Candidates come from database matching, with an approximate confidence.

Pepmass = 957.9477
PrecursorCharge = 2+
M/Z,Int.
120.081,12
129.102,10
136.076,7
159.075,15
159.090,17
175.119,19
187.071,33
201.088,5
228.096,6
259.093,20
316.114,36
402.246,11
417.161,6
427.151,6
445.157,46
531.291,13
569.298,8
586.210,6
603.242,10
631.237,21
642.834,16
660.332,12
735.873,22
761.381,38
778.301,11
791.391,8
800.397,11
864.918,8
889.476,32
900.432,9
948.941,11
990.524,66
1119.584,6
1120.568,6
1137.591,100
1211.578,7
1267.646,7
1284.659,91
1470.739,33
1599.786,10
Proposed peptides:
- DAEEWFFTKTEELNR | 0.99
Formula: C86H123N21O29
Calculated mass: 1913.8796 Da
Species: Homo sapiens
Neutral mass: 1913.881 Da
Order not fixed by the main ion series: L13-N14
Explained peaks:
| m/z | ion |
|---|---|
| 120.081 | imm(F) |
| 159.075 | a2 |
| 159.090 | imm(W) |
| 175.119 | y1 |
| 187.071 | b2 |
| 201.088 | AE internal |
| 259.093 | EE internal |
| 316.114 | b3 |
| 402.246 | y3 |
| 417.161 | a4 |
| 427.151 | b4-H2O |
| 445.157 | b4 |
| 531.291 | y4 |
| 569.298 | y9^2 |
| 603.242 | a5 |
| 631.237 | b5 |
| 642.834 | y10^2 |
| 660.332 | y5 |
| 735.873 | y11^2 |
| 761.381 | y6 |
| 778.301 | b6 |
| 791.391 | y12-H2O^2 |
| 800.397 | y12^2 |
| 864.918 | y13^2 |
| 889.476 | y7 |
| 900.432 | y14^2 |
| 948.941 | precursor-H2O^2 |
| 990.524 | y8 |
| 1119.584 | y9-H2O |
| 1120.568 | y9-NH3 |
| 1137.591 | y9 |
| 1284.659 | y10 |
| 1470.739 | y11 |
| 1599.786 | y12 |

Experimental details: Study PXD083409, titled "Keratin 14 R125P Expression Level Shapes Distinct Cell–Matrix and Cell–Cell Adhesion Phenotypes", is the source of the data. The sample was obtained from Homo sapiens. Protein cleavage by trypsin. Measurements were performed with Q Exactive HF as the instrument.